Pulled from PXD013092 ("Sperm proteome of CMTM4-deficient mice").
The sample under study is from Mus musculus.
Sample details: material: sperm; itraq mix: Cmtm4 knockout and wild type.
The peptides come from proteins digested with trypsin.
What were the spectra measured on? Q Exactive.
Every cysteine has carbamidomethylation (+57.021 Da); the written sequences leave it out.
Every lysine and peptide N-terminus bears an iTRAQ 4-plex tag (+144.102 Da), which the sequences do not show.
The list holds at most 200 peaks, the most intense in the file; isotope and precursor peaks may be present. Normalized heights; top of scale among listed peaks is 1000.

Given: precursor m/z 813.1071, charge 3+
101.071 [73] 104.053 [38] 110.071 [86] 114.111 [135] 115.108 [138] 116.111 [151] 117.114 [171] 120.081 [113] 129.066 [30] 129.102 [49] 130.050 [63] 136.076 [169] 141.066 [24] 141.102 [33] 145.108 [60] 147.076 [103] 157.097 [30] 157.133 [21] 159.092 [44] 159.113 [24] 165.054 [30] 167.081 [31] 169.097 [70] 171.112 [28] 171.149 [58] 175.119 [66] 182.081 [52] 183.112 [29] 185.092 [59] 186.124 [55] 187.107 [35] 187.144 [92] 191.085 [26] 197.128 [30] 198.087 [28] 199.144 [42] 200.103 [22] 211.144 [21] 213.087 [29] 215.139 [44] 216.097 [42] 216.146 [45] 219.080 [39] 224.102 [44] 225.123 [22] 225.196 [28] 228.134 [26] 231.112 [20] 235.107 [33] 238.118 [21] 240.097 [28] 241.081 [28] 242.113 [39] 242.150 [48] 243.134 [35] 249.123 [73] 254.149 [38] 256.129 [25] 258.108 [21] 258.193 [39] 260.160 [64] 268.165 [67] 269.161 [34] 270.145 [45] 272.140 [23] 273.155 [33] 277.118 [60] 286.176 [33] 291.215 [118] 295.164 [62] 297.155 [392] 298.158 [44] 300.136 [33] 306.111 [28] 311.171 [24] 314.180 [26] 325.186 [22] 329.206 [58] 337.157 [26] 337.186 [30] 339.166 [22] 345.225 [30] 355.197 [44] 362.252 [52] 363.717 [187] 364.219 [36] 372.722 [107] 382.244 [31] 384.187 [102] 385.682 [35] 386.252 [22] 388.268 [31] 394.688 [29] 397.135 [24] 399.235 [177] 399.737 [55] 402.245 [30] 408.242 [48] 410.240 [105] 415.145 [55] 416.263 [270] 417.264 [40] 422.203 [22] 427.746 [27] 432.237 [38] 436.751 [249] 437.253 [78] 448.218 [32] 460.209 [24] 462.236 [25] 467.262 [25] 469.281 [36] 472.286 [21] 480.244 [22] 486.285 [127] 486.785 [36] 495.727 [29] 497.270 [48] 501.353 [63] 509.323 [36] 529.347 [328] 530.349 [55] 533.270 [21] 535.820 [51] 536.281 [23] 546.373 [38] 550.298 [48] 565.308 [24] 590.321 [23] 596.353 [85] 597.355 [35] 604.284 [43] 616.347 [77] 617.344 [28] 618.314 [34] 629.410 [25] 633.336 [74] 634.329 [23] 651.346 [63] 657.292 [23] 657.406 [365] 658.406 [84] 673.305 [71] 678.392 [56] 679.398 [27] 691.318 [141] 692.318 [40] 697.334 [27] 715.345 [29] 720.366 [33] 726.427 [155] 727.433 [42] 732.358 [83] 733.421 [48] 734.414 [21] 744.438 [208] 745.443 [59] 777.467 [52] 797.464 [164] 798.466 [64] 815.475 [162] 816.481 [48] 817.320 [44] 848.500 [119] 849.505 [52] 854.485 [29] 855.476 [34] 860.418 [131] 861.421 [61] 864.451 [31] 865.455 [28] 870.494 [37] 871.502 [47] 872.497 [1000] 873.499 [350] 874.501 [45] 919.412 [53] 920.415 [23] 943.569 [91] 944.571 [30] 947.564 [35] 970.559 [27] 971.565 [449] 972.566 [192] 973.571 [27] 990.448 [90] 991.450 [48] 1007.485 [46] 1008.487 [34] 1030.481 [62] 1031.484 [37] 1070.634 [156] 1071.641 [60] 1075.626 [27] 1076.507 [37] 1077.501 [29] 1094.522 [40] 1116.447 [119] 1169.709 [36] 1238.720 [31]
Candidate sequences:
  ISALQSAGVVVSMSPAQLGTTIY (confident)
Monoisotopic mass: 2436.3056 Da
Matched intensity: 49%
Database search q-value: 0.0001
Protein: Succinate--CoA ligase [ADP/GDP-forming] subunit alpha, mitochondrial (Suclg1, Q9WUM5)
Protein positions: 315-337
Species: Mus musculus
Neutral mass: 2436.299 Da
Labelled peaks:
| m/z | ion |
|---|---|
| 182.081 | y1 |
| 295.164 | y2 |
| 258.193 | b1 |
| 345.225 | b2 |
| 416.263 | b3 |
| 529.347 | b4 |
| 657.406 | b5 |
| 744.438 | b6 |
| 815.475 | b7 |
| 872.497 | b8 |
| 971.565 | b9 |
| 1070.634 | b10 |
| 1169.709 | b11 |
| 726.427 | b6-H2O |
| 797.464 | b7-H2O |
| 854.485 | b8-H2O |
| 855.476 | b8-NH3 |
| 1238.720 | b12-H2O |
| 388.268 | a3 |
| 501.353 | a4 |
| 629.410 | a5 |
| 943.569 | a9 |
| 198.087 | int SAG-H2O |
| 216.097 | int SAG |
| 228.134 | int AGV |
| 238.118 | int SPA-H2O |
| 256.129 | int SPA |
| 268.165 | int VVS-H2O |
| 286.176 | int VVS |
| 297.155 | int PAQ |
| 306.111 | int SMS |
| 384.187 | int SPAQ |
| 410.240 | int PAQL |
| 467.262 | int PAQLG |
| 101.071 | immonium Q |
| 104.053 | immonium M |
| 136.076 | immonium Y |
| 145.108 | intact tag |
| 114.111 | reporter |
| 115.108 | reporter |
| 116.111 | reporter |
| 117.114 | reporter |
| 298.158 | int PAQ M+1 |
| 417.264 | b3 M+1 |
| 530.349 | b4 M+1 |
| 658.406 | b5 M+1 |
| 727.433 | b6-H2O M+1 |
| 745.443 | b6 M+1 |
| 798.466 | b7-H2O M+1 |
| 816.481 | b7 M+1 |
| 873.499 | b8 M+1 |
| 874.501 | b8 M+2 |
| 944.571 | a9 M+1 |
| 972.566 | b9 M+1 |
| 973.571 | b9 M+2 |
| 1071.641 | b10 M+1 |